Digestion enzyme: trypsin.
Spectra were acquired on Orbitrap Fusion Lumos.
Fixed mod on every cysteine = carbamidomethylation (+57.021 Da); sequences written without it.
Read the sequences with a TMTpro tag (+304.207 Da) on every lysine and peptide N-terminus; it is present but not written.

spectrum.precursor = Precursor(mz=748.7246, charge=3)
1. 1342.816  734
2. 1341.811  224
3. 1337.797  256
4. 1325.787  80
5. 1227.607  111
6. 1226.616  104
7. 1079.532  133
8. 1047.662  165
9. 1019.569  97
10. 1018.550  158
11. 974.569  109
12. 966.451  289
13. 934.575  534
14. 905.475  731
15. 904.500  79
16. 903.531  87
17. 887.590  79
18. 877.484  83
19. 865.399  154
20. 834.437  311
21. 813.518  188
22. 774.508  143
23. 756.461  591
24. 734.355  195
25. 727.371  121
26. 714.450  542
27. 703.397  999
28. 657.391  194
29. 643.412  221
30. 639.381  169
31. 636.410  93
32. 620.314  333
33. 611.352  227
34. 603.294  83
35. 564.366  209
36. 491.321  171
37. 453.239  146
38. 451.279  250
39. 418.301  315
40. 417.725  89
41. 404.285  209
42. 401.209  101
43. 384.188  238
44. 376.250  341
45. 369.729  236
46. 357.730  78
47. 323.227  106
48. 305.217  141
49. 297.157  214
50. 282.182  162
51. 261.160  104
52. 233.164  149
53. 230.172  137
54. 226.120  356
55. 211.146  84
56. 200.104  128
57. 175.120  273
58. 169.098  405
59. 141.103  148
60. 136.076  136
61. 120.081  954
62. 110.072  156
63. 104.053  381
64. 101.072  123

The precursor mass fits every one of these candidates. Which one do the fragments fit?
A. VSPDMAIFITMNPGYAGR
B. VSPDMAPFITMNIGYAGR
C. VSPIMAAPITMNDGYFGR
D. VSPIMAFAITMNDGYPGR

A, sequence VSPDMAIFITMNPGYAGR.

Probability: 0.99
Peak annotations: 104.053 is imm M, 120.081 is imm F, 136.076 is imm Y, 175.120 is y1, 305.217 is whole tag, 404.285 is b1, 491.321 is b2, 603.294 is y6-NH3, 620.314 is y6, 703.397 is b4, 734.355 is y7, 834.437 is b5, 865.399 is y8, 877.484 is a6, 905.475 is b6, 966.451 is y9, 1018.550 is b7, 1079.532 is y10, 1226.616 is y11